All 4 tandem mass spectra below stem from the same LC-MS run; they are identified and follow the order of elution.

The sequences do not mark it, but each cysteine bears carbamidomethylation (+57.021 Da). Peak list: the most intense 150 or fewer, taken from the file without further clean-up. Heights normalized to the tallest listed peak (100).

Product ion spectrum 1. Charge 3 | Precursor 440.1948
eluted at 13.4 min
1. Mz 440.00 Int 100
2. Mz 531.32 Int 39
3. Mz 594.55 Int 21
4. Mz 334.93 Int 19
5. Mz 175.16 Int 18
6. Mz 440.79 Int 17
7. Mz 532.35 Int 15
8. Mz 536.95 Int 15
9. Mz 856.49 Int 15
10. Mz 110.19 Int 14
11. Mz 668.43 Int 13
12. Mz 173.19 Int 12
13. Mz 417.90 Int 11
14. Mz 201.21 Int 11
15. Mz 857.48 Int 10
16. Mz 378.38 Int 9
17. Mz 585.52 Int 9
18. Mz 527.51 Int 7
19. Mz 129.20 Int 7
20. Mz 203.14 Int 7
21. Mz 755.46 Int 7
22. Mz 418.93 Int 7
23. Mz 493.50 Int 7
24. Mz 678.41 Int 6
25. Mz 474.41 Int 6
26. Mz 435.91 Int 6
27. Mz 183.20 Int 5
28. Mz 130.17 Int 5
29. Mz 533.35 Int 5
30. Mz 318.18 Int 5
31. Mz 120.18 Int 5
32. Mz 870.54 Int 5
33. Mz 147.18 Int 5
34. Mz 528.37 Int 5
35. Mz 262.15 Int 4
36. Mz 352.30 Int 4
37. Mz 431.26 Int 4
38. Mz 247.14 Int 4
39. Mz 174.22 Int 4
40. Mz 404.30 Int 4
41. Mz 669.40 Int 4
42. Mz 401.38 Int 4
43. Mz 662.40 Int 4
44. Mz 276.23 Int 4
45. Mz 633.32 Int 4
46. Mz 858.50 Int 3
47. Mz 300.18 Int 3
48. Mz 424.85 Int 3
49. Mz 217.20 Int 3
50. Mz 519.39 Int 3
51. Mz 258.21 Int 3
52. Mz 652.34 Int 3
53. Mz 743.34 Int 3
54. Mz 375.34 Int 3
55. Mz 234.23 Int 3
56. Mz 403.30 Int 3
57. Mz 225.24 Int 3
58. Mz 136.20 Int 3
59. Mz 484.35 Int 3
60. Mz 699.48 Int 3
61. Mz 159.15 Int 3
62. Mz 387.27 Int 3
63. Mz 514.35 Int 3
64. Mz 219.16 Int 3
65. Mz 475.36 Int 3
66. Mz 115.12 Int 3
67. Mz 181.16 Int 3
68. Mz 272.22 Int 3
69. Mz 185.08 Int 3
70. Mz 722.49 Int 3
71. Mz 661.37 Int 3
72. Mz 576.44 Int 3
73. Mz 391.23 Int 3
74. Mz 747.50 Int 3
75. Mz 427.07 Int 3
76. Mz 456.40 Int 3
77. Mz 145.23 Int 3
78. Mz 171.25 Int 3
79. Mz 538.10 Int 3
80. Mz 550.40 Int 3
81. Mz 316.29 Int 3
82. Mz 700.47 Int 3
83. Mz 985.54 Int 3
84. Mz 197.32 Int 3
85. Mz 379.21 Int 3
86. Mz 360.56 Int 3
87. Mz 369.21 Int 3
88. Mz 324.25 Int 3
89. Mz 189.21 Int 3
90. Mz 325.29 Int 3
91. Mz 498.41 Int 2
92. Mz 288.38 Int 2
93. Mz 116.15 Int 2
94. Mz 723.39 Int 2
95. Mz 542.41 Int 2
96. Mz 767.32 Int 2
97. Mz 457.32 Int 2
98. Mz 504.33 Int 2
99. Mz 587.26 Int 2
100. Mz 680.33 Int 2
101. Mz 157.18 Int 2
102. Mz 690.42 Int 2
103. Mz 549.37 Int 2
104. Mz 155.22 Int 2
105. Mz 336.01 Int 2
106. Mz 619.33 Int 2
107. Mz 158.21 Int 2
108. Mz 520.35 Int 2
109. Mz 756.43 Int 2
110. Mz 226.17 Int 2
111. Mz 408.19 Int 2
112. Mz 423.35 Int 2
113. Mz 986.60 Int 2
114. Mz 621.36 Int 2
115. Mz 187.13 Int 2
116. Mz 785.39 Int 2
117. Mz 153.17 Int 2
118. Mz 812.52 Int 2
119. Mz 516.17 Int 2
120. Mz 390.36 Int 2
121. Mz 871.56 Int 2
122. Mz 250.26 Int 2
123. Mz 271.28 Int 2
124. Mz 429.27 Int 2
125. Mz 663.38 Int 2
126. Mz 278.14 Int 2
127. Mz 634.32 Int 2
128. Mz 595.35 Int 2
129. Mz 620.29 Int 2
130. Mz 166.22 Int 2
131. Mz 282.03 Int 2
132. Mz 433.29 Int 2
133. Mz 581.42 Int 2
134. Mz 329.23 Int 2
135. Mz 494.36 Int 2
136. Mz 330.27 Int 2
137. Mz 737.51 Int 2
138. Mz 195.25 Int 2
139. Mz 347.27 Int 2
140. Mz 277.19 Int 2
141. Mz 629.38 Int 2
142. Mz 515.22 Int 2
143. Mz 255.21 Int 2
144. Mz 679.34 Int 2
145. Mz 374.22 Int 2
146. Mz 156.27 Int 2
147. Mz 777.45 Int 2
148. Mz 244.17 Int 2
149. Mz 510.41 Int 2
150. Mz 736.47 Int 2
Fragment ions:
175.16: y_1
387.27: y_3
474.41: y_4
531.32: y_5
668.43: y_6
334.93: y_6++
755.46: y_7
378.38: y_7++
870.54: y_8
435.91: y_8++
985.54: y_9
493.50: y_9++
536.95: y_10++
594.55: y_11++
247.14: b_2
219.16: a_2
110.19: imm H
532.35: y_5 isotope
669.40: y_6 isotope
756.43: y_7 isotope
871.56: y_8 isotope
Assignment: MDSDDSHGSVLR
Chance of being right: 99%
Not ruled out: none close
Chemical formula: C51H83N17O22S; Species: Homo sapiens; Neutral mass: 1317.563 Da

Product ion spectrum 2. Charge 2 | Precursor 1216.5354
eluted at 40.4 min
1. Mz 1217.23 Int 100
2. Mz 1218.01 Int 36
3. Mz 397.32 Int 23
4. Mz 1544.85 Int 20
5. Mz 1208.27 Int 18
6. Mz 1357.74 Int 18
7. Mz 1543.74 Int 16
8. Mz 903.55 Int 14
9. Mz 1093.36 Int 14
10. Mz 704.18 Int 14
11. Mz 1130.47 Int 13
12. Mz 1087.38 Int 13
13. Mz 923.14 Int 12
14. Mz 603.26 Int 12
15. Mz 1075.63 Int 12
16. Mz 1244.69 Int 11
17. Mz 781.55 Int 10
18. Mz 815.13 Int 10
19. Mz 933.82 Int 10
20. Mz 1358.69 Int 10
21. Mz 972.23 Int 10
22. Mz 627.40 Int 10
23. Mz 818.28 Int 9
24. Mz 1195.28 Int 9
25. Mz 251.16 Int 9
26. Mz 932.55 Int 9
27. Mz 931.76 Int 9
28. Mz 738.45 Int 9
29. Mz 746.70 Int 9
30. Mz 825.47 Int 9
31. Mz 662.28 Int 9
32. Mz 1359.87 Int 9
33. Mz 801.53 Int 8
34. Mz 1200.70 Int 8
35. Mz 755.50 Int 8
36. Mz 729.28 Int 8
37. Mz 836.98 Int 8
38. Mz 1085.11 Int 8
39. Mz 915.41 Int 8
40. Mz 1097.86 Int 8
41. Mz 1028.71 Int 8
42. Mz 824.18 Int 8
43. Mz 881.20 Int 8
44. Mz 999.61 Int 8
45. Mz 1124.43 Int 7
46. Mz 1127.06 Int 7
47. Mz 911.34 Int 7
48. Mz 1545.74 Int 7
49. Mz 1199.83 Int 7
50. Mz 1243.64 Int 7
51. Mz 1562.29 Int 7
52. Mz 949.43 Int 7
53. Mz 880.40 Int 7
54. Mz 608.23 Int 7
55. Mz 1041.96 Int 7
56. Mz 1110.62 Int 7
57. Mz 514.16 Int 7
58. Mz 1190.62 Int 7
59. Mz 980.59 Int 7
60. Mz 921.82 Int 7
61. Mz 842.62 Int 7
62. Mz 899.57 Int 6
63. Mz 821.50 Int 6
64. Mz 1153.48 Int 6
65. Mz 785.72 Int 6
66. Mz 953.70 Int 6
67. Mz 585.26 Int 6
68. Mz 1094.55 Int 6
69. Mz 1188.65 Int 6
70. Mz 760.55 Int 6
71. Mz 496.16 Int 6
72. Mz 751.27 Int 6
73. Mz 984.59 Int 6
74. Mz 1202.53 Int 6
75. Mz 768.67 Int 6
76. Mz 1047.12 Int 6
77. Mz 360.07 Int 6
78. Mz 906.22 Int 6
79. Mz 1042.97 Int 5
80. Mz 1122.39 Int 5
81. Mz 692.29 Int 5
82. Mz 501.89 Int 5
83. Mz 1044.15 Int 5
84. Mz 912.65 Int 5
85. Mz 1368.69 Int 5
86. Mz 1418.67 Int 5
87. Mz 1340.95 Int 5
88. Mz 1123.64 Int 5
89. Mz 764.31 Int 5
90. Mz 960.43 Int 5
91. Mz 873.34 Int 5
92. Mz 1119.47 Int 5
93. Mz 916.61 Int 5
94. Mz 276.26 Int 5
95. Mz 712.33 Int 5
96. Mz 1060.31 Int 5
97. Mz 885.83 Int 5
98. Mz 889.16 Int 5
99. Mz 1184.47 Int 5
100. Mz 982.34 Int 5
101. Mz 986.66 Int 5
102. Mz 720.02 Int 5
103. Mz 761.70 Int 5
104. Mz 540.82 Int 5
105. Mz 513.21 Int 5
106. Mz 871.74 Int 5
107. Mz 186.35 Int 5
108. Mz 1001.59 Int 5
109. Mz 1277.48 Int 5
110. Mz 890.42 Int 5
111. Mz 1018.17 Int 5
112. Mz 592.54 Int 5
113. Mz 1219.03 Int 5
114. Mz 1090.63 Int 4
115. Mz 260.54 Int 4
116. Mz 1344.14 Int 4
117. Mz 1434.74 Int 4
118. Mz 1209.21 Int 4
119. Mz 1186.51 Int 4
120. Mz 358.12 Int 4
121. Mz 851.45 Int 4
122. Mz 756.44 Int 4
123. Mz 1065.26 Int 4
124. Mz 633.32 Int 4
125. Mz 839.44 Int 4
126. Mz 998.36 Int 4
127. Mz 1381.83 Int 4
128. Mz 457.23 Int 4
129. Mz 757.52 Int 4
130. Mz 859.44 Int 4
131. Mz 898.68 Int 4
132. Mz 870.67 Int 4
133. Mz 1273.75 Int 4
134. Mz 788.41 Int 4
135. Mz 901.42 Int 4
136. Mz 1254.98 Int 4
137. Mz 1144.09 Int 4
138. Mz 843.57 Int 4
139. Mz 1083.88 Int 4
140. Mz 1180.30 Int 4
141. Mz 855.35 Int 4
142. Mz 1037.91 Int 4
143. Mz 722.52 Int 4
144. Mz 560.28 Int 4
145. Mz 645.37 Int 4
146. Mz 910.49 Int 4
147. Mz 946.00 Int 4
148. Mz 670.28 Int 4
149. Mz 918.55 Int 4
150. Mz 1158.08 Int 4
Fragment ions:
397.32: y_3
627.40: y_5
755.50: y_6
999.61: y_8
1243.64: y_10
1357.74: y_11
1543.74: y_12
915.41: y_15++
603.26: b_5
704.18: b_6
1075.63: b_9
903.55: b_15++
457.23: b_4-NH3
585.26: b_5-H2O
756.44: y_6 isotope
1358.69: y_11 isotope
Assignment: TEQDETGKWNEDEDQMVHLK
Chance of being right: 99%
Not ruled out: none close
Chemical formula: C101H154N28O40S; Species: Homo sapiens; Neutral mass: 2431.056 Da

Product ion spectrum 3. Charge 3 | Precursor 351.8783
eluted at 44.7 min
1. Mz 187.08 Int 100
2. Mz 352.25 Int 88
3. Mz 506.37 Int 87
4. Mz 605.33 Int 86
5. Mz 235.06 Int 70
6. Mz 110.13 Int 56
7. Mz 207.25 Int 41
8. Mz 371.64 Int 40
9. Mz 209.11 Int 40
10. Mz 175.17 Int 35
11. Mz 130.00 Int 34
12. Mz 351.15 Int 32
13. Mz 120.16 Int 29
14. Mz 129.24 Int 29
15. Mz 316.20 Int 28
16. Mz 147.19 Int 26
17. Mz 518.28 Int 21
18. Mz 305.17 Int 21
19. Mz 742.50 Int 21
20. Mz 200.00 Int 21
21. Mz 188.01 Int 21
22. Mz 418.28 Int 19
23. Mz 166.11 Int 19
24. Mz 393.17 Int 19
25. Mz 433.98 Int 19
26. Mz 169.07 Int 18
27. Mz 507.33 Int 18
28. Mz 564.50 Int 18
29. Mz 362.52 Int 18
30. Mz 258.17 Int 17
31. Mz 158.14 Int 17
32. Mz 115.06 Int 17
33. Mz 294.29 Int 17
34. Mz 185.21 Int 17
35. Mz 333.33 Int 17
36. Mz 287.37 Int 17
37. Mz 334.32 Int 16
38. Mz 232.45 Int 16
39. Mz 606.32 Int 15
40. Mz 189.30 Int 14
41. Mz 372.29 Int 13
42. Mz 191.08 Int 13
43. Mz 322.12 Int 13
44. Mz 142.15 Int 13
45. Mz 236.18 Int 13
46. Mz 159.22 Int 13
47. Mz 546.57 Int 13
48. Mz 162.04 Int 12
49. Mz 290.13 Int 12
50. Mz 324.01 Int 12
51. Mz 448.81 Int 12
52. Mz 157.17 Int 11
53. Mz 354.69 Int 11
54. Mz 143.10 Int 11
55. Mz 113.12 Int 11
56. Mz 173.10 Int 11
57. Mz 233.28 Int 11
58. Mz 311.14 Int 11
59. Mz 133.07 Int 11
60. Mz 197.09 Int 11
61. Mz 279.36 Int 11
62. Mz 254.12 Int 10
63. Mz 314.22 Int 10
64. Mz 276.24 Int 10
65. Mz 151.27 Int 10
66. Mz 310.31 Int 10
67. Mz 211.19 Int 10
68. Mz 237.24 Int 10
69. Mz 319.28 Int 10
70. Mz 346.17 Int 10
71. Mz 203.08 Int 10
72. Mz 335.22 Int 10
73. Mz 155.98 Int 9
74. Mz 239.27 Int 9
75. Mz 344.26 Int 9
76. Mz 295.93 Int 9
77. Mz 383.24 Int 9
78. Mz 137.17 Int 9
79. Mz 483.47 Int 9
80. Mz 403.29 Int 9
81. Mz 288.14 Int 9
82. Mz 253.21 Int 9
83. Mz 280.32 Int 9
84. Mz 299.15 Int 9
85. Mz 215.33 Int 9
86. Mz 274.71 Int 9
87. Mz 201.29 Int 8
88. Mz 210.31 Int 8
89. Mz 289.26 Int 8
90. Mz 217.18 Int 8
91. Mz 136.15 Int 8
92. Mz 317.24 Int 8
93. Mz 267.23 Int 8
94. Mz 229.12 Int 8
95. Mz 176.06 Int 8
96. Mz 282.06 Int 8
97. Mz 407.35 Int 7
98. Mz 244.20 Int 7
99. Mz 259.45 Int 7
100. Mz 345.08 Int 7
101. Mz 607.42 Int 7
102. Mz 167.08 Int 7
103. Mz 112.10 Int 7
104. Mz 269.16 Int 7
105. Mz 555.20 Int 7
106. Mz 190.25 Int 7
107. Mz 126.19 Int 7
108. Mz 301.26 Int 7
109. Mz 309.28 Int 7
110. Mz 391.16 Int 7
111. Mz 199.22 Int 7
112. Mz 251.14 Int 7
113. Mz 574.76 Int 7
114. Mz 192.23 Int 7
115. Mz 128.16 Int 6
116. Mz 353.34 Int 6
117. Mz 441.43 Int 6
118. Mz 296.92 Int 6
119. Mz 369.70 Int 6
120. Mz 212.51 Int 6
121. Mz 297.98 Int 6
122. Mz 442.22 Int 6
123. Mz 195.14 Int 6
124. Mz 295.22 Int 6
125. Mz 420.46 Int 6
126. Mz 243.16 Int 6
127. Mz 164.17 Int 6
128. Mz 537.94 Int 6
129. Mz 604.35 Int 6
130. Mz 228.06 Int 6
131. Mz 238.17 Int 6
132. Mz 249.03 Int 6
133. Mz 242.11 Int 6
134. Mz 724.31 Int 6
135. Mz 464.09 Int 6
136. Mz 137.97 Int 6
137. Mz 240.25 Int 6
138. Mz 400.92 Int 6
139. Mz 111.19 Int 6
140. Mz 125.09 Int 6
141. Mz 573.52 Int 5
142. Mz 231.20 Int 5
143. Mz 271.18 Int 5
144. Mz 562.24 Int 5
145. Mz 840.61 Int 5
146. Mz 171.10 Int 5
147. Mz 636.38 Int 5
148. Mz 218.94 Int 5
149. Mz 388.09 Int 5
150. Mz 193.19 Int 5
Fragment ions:
175.17: y_1
393.17: y_3
506.37: y_4
605.33: y_5
742.50: y_6
371.64: y_6++
274.71: b_5++
158.14: y_1-NH3
305.17: y_2-NH3
187.08: a_2
110.13: imm H
120.16: imm F
507.33: y_4 isotope
606.32: y_5 isotope
Assignment: TLPHVLAFR
Chance of being right: 99%
Not ruled out: none close
Chemical formula: C50H80N14O11; Species: Homo sapiens; Neutral mass: 1052.613 Da

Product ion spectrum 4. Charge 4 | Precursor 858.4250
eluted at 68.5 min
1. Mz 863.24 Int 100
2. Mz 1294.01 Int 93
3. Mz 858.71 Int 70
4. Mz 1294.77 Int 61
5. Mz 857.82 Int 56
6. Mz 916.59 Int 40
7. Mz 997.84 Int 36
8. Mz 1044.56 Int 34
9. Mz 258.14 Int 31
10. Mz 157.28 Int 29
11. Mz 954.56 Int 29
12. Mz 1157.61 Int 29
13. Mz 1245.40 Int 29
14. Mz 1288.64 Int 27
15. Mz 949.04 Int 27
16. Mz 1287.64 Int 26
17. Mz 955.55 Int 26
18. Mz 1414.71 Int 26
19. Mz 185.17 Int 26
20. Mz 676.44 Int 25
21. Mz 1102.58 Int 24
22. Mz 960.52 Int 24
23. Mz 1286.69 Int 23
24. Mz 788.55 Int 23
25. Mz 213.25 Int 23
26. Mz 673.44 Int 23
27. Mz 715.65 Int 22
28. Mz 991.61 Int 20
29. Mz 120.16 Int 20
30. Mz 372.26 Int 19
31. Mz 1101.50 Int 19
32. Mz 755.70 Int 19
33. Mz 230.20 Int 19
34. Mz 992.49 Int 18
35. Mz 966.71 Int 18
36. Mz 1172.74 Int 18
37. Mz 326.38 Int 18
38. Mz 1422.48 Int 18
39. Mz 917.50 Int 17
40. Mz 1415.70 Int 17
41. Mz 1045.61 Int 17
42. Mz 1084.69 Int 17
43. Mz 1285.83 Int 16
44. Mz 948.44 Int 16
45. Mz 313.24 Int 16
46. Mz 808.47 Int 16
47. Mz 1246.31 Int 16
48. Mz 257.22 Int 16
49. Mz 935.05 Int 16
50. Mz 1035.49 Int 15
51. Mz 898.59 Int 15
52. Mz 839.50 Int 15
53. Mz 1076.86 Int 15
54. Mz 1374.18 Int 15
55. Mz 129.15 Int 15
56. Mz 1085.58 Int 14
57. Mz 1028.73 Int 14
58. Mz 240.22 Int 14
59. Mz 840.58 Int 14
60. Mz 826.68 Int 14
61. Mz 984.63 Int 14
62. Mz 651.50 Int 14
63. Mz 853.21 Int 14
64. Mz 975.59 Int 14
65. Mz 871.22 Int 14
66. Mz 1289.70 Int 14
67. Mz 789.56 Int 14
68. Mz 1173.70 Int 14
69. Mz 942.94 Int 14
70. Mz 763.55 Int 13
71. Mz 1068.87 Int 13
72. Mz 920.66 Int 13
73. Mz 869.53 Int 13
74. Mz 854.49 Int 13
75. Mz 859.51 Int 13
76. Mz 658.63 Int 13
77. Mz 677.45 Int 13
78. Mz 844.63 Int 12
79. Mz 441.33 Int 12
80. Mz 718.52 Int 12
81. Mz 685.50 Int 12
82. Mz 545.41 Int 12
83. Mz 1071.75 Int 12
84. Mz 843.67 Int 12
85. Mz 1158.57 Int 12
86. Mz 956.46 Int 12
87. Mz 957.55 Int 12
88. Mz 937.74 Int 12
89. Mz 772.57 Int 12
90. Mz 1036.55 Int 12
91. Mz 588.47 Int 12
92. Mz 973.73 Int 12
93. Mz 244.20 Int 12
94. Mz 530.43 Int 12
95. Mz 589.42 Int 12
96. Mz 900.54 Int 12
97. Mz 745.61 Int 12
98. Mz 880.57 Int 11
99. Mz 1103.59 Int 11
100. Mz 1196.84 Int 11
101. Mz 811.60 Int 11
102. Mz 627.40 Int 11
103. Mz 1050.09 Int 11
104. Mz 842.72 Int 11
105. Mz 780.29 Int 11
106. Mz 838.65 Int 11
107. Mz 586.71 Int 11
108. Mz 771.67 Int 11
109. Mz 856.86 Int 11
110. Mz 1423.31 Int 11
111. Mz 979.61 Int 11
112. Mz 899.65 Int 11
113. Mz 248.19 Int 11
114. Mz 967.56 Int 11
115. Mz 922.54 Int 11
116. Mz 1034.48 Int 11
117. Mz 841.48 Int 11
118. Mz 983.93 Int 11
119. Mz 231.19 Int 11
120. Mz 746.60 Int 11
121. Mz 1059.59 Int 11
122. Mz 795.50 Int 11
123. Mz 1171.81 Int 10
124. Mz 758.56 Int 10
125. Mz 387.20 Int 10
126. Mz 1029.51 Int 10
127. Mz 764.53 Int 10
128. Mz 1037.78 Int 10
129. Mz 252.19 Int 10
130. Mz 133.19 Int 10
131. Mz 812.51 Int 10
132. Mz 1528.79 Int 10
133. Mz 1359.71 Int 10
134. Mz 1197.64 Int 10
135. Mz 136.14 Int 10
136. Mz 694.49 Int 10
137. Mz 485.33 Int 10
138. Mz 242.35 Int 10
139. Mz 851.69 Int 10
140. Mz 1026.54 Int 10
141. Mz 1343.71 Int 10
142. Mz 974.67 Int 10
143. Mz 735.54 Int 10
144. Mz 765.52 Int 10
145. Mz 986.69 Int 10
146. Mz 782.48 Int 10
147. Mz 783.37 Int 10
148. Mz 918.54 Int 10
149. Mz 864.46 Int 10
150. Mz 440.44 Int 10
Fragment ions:
545.41: y_4
673.44: y_5
916.59: y_7
1044.56: y_8
1157.61: y_9
1286.69: y_10
1414.71: y_11
935.05: y_15++
991.61: y_16++
1084.69: y_17++
1196.84: y_19++
1245.40: y_20++
1294.01: y_21++
863.24: y_21+++
1422.48: y_23++
997.84: y_24+++
185.17: b_2
313.24: b_3
441.33: b_4
685.50: b_6
1026.54: y_8-H2O
120.16: imm F
917.50: y_7 isotope
1045.61: y_8 isotope
1158.57: y_9 isotope
1415.70: y_11 isotope
Assignment: ALQQFPCPPSHWLFGHIQELQQDQELQR
Chance of being right: 99%
Not ruled out: none close
Chemical formula: C154H228N44O44S; Species: Homo sapiens; Neutral mass: 3429.671 Da

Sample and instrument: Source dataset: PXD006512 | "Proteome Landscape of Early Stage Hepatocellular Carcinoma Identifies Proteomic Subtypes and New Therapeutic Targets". The sample was prepared from Homo sapiens. enzyme=trypsin. Measured on Orbitrap Fusion (HCD). Fragment masses are of low resolution, good to about 0.5 m/z.